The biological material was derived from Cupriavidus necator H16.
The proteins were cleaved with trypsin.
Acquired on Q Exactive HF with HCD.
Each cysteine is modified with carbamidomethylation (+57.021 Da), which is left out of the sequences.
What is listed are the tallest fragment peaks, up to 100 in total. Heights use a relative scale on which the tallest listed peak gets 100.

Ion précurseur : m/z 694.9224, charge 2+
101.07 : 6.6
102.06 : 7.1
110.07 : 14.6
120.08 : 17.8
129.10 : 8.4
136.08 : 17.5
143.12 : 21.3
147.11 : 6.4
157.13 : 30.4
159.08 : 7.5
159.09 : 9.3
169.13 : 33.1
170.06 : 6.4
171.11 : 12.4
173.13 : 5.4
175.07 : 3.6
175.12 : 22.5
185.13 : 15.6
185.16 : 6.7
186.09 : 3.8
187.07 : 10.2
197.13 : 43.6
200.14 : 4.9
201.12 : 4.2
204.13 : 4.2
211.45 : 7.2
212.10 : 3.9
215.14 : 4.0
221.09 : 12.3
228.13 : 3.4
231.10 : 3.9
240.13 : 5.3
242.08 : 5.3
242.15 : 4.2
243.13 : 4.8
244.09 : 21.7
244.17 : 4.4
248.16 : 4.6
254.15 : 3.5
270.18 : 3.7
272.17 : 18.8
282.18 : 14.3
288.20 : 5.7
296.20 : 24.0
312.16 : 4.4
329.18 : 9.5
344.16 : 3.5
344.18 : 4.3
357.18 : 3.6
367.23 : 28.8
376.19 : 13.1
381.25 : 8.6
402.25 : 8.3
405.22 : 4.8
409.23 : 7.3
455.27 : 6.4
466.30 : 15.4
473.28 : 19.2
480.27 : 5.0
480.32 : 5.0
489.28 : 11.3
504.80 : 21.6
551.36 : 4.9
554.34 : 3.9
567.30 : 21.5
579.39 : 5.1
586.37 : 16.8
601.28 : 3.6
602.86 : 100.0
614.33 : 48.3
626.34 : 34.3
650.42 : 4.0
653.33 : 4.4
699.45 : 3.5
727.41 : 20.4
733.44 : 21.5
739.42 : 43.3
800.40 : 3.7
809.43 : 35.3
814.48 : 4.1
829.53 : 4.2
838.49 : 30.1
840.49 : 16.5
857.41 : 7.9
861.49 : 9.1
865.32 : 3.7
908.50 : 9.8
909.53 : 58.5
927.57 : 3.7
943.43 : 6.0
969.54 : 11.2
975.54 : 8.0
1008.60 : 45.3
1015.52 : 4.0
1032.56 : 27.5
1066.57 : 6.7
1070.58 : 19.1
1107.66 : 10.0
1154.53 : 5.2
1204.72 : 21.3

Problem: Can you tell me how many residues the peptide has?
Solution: 14 residues in total.

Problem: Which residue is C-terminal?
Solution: The residue is arginine (R).

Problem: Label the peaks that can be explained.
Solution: immonium H = 110.07, a2 = 157.13, y1 = 175.12, b2 = 185.13, int(LGG) = 228.13, int(VVA) = 270.18, b3 = 282.18, int(PVV) = 296.20, int(PVVA) = 367.23, y4 = 376.19, b4 = 381.25, y9++ = 455.27, int(PVVAV) = 466.30, b5 = 480.32, y5 = 489.28, y10++ = 504.80, b6 = 551.36, y11++ = 554.34, int(PVVAVI) = 579.39, y12++ = 602.86, y6 = 626.34, b7 = 650.42, y7 = 739.42, y8 = 838.49, y9 = 909.53, y10 = 1008.60, y11 = 1107.66, y12 = 1204.72

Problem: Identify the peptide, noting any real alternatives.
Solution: ALPVVAVIHLGGSR
Assignment confidence: 0.99
Lower-ranked matches: none
Likely also present: GEGLGNQFLANIR, 2+, precursor 694.87. Ions: b2 = 187.07, b3 = 244.09, y2 = 288.20, b4 = 357.18, y3 = 402.25, y4 = 473.28, y5 = 586.37, y6 = 733.44, y7 = 861.49, y8 = 975.54, y9 = 1032.56